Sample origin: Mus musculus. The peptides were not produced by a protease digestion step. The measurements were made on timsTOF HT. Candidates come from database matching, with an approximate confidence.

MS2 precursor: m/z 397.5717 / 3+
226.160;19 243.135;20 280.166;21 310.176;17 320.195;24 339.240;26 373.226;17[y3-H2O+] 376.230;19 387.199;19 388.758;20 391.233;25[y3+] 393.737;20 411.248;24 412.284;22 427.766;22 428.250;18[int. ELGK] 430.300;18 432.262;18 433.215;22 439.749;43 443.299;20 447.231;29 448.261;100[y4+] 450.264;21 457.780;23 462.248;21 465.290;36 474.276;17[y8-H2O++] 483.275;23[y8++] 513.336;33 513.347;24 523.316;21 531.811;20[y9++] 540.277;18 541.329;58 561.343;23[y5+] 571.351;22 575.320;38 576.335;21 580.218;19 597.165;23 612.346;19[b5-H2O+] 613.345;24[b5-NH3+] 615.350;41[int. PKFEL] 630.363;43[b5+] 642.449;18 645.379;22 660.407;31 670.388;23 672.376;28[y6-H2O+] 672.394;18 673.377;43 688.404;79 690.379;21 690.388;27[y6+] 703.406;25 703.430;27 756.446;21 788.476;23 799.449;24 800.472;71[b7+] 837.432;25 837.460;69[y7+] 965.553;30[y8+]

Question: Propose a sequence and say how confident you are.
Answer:
  KPKFELGKLM - high

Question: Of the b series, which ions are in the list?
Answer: b5 and b7.

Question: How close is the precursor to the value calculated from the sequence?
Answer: theoretical_mz=397.5704; error=+3.3 ppm.

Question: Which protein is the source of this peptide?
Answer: Small ribosomal subunit protein eS1 (Rps3a, P97351), residues 220 to 229.

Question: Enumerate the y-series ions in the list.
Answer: y3, y4, y5, y6, y7, y8 and y9.